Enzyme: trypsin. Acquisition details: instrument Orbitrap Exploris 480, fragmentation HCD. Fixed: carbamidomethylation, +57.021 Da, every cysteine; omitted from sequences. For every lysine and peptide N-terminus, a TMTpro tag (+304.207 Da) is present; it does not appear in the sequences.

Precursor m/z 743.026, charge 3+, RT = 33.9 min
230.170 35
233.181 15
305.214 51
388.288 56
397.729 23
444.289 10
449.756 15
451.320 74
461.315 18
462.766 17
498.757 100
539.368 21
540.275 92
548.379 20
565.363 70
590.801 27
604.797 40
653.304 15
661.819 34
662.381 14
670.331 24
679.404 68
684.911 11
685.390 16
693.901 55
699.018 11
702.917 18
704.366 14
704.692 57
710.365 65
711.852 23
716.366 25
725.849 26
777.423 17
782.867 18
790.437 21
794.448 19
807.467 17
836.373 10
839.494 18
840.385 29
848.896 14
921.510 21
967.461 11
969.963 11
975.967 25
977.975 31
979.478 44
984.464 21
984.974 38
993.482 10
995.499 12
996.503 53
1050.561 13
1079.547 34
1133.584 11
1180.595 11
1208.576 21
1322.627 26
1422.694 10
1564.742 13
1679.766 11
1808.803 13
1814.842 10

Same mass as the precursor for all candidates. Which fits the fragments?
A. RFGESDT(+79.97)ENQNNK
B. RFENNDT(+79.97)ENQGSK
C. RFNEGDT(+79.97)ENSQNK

A, peptide RFGESDT(+79.97)ENQNNK.

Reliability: 0.99
Fragment matches:
451.320 → y1
565.363 → y2
679.404 → y3
807.467 → y4
921.510 → y5
1050.561 → y6
461.315 → b1
794.448 → b4
397.729 → b4++
996.503 → b6
498.757 → b6++
662.381 → y3-NH3
790.437 → y4-NH3
1133.584 → y7-H3PO4
777.423 → b4-NH3
979.478 → b6-NH3
1079.547 → b7-H3PO4
540.275 → b7-H3PO4++
1208.576 → b8-H3PO4
604.797 → b8-H3PO4++
1322.627 → b9-H3PO4
661.819 → b9-H3PO4++
725.849 → b10-H3PO4++
1564.742 → b11-H3PO4
782.867 → b11-H3PO4++
710.365 → p-H3PO4+++
305.214 → tag ion